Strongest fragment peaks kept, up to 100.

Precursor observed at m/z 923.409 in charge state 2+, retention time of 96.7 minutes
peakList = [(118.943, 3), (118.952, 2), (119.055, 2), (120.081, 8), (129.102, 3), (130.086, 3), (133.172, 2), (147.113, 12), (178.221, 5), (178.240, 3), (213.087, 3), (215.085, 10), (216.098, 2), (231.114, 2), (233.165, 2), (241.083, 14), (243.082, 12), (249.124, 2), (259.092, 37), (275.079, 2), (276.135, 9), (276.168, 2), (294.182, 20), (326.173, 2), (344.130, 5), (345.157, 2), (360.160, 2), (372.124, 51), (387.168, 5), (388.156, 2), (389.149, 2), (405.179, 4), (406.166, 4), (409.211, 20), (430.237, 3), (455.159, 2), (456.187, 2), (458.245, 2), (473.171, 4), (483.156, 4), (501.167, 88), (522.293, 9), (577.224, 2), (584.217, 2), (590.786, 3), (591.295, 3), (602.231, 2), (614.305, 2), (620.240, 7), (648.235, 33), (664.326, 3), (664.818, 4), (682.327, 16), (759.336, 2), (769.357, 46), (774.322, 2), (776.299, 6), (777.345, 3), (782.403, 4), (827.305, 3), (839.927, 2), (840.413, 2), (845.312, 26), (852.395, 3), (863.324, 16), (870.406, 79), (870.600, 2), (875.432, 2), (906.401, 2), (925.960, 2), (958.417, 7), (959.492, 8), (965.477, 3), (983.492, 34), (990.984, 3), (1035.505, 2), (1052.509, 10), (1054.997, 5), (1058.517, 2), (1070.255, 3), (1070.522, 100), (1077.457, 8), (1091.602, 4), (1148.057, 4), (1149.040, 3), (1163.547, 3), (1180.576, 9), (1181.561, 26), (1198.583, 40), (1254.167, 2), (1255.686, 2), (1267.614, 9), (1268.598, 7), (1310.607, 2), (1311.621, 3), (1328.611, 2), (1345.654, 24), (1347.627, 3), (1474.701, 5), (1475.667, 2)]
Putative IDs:
* C(pyrocam)VEEFQSLTSC(cam)LDFK - 75%
Neutral mass: 1844.803 Da
Peaks accounted for: 147.11 is y1, 294.18 is y2, 409.21 is y3, 522.29 is y4, 682.33 is y5, 769.36 is y6, 870.41 is y7, 983.49 is y8, 1070.52 is y9, 1198.58 is y10, 1345.65 is y11, 1474.70 is y12, 243.08 is b2, 372.12 is b3, 501.17 is b4, 648.24 is b5, 776.30 is b6, 863.32 is b7, 1077.46 is b9, 129.10 is y1-H2O, 130.09 is y1-NH3, 852.40 is y7-H2O, 965.48 is y8-H2O, 1052.51 is y9-H2O, 1180.58 is y10-H2O, 1181.56 is y10-NH3, 590.79 is y10-H2O 2+, 1328.61 is y11-NH3, 664.33 is y11-H2O 2+, 664.82 is y11-NH3 2+, 483.16 is b4-H2O, 845.31 is b7-H2O, 215.09 is a2, 344.13 is a3, 473.17 is a4, 620.24 is a5, 216.10 is int(QS), 241.08 is int(EE-H2O), 259.09 is int(EE), 276.14 is int(FQ), 387.17 is int(EFQ-H2O), 389.15 is int(C(cam)LD), 405.18 is int(EFQ), 406.17 is int(EEF), 120.08 is imm F

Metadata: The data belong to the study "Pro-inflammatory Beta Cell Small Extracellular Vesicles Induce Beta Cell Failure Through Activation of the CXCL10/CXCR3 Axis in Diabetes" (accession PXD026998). Sample from Mus musculus. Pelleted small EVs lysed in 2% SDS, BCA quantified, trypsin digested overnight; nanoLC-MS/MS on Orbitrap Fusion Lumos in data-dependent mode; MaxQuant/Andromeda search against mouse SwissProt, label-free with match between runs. Proteins were subjected to digestion with trypsin. Measured on Orbitrap Fusion Lumos (HCD).